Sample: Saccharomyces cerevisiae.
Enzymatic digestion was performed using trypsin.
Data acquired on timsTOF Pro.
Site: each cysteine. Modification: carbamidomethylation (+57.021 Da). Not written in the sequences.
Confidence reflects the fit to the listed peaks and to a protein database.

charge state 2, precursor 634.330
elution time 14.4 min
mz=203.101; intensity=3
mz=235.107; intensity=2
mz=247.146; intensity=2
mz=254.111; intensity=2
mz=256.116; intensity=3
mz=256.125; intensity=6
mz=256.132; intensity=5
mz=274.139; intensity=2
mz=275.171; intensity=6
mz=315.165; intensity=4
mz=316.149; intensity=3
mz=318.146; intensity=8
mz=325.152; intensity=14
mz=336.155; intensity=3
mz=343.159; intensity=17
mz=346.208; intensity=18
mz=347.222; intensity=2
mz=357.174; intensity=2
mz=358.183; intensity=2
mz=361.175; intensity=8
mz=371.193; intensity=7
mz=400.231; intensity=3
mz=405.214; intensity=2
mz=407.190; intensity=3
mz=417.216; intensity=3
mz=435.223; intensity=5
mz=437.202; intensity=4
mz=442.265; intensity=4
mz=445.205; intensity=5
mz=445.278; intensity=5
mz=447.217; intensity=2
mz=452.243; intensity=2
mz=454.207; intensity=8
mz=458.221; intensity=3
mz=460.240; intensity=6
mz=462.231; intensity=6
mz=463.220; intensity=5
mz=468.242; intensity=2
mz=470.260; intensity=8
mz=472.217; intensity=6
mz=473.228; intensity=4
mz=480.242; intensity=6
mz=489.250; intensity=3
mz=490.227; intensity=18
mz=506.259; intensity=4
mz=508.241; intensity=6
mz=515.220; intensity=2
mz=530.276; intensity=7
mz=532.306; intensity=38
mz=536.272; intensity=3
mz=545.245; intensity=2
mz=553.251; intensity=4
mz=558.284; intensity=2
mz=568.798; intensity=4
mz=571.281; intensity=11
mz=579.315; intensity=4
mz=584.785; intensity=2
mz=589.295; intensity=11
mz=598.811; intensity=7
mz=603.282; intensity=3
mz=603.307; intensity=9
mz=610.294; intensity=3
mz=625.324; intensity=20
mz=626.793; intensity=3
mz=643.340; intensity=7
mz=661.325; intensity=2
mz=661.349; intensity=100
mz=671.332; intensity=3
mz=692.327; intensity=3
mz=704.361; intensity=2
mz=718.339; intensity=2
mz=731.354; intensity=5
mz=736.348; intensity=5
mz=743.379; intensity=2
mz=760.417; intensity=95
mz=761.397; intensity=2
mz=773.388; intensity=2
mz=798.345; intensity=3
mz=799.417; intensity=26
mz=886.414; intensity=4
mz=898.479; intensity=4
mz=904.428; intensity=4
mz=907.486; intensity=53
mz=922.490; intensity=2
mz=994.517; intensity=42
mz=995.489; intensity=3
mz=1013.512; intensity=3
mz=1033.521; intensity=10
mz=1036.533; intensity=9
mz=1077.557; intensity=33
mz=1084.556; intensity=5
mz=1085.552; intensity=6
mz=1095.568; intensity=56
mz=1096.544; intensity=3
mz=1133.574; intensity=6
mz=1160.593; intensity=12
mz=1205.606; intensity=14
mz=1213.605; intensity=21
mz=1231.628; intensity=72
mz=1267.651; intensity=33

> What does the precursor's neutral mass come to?
Using (m/z − 1.00728) × 2, the mass is 1266.645 Da.

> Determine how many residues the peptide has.
Residues: 13.

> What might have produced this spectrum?
1) ATTSFVESVAAGK, 0.99

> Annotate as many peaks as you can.
661.35	y7
760.42	y8
1095.57	y11
907.49	y9
994.52	y10
532.31	y6
1267.65	precursor
1077.56	y11-H2O
625.32	precursor-H2O++
346.21	y4
490.23	b5-H2O
343.16	b4-H2O
589.30	b6-H2O
361.18	b4
318.15	TSF-H2O internal
598.81	y12++
643.34	y7-H2O
480.24	a5
508.24	b5
275.17	y3
435.22	TSFV internal
463.22	SFVE internal
256.13	b3-H2O
445.28	y5
736.35	b7
437.20	TTSF internal
904.43	b9-H2O
316.15	VES internal
203.10	TT internal
489.25	y10-NH3++
336.16	TSF internal
274.14	b3
235.11	SF internal
718.34	b7-H2O
247.15	FV internal

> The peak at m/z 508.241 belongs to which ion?
The annotation at m/z 508.241 is b5, which stands for the first 5 residues (ATTSF), charge 1+.

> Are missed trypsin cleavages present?
Missed sites: 0.

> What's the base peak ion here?
What appears at m/z 661.349 is y7, namely the last 7 residues (ESVAAGK), charge 1+.

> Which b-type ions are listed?
b3, b4, b5 and b7.